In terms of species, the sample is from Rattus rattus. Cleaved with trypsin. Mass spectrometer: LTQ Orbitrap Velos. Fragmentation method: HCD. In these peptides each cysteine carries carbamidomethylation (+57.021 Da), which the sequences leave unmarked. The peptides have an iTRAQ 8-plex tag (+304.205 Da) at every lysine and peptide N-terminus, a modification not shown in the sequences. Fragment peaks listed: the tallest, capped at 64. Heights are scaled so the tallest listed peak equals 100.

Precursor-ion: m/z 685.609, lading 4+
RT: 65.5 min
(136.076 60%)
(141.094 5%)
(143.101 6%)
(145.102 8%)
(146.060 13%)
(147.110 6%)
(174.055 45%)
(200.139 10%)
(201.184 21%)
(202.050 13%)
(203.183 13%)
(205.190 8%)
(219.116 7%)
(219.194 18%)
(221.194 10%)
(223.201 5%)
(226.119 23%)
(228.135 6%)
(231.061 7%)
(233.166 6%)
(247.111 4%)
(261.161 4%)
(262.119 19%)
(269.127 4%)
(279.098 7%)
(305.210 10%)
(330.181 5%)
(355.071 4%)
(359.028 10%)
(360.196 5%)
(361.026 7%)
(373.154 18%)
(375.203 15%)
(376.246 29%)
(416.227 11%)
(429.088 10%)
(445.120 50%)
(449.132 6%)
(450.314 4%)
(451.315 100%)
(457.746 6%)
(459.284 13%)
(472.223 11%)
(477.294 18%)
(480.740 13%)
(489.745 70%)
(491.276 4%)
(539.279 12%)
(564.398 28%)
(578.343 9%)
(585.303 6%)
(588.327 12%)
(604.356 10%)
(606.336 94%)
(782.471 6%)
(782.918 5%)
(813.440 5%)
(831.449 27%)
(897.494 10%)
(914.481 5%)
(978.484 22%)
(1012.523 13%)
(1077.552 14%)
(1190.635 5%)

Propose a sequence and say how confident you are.
1. ATEPQM(ox)VLFNLYDDW(diox)LK	fairly confident, 90%

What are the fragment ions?
y1 = 451.32; y2 = 564.40; y3 = 782.47; y4 = 897.49; y5 = 1012.52; b1 = 376.25; b2 = 477.29; b3 = 606.34; b5 = 831.45; b6 = 978.48; b7 = 1077.55; b8 = 1190.64; b2-H2O = 459.28; b3-H2O = 588.33; b5-H2O = 813.44; b6-CH4SO = 914.48; a3 = 578.34; int NL-CO = 200.14; int M(ox)V-CO = 219.12; int PQ = 226.12; int NL = 228.14; int DD = 231.06; int LF-CO = 233.17; int M(ox)V = 247.11; int LF = 261.16; int FN = 262.12; int YD = 279.10; int M(ox)VL = 360.20; int PQM(ox) = 373.15; int LFN = 375.20; int DDW(diox) = 449.13; int PQM(ox)V = 472.22; int PQM(ox)VL = 585.30; imm. Y = 136.08; cleaved tag = 305.21

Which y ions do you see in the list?
y1, y2, y3, y4 and y5.

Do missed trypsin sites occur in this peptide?
It has none.